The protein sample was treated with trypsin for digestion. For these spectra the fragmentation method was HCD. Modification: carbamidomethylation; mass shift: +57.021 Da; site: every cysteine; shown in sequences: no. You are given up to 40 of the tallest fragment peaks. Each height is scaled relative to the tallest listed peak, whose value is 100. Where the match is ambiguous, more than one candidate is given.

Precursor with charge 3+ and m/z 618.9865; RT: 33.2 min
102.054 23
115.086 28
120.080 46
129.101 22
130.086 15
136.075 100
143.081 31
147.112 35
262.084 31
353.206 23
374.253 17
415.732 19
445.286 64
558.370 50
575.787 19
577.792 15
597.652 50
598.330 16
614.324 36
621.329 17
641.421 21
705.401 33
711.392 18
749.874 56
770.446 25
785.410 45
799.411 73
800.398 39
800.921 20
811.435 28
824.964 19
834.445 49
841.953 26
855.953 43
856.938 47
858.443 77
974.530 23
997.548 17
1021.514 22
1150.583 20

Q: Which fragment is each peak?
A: {"y1 +K": 147.112, "y3 +AR": 374.253, "y4 +A": 445.286, "y5 +L": 558.370, "y6 +M[Oxidation]": 705.401, "y6++": 353.206, "y7 +E": 834.445, "y13++": 800.398, "y14++ +I": 856.938, "b2 +AA": 143.081, "b6": 614.324, "b8 +PF": 858.443, "b9 +Y": 1021.514, "y1-H2O": 129.101, "y1-NH3": 130.086, "y7-CH4SO": 770.446, "a2": 115.086, "prec-CH4SO+++": 597.652, "imm E": 102.054, "imm F": 120.080, "imm Y": 136.075}

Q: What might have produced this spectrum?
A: AAISRDPFYEM[Oxidation]LAARK
Confidence: 99%
Lower-ranked matches: n/a

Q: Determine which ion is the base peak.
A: m/z 136.075, ion imm Y, the immonium ion of tyrosine.

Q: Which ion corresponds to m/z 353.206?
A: mz=353.206; ion=y6++; description=the last 6 residues (MLAARK), charge 2+